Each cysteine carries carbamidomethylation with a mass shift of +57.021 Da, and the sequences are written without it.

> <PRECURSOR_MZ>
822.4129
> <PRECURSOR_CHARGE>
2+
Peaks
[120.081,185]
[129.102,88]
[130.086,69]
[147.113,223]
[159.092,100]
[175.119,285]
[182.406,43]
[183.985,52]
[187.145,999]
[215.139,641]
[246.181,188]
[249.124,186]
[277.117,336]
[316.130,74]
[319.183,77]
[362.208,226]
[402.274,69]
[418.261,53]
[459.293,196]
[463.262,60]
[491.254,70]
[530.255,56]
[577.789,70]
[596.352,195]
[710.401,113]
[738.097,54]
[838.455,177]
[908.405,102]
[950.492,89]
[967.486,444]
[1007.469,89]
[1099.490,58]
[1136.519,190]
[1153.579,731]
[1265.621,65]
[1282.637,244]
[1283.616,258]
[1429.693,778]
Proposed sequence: TLFEWEQNHGGVVK
Reliability: 0.99
Formula: C75H110N20O22
Theoretical neutral mass: 1642.8104 Da
Mass error: +0.5 ppm
Neutral mass: 1642.811 Da
Residues the ladder does not order: T1-L2, G11-V12
Matched peaks: 147.113 [y1 +K] | 246.181 [y2 +V] | 402.274 [y4 +GV] | 459.293 [y5 +G] | 596.352 [y6 +H] | 710.401 [y7 +N] | 838.455 [y8 +Q] | 967.486 [y9 +E] | 1153.579 [y10 +W] | 1282.637 [y11 +E] | 1429.693 [y12 +F] | 215.139 [b2 +TL] | 362.208 [b3 +F] | 491.254 [b4 +E] | 129.102 [y1-18] | 130.086 [y1-17] | 187.145 [a2] | 249.124 [int FE-28] | 277.117 [int FE] | 316.130 [int EW] | 120.081 [immonium F] | 159.092 [immonium W]

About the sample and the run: The study's record names Spodoptera frugiperda and Trichoplusia ni. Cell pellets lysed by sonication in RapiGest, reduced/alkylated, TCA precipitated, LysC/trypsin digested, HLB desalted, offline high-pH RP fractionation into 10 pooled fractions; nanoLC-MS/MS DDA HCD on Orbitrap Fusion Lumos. Sample conditions: strain: High Five; material: cells; extract: tryptic peptides, high pH reversed-phase prefractionated; method: MaxQuant Andromeda peak list, HCD FTMS. Proteolytic enzyme: trypsin. These are deconvoluted peaks, so an ion of higher charge, the precursor included, can appear at its 1+ m/z.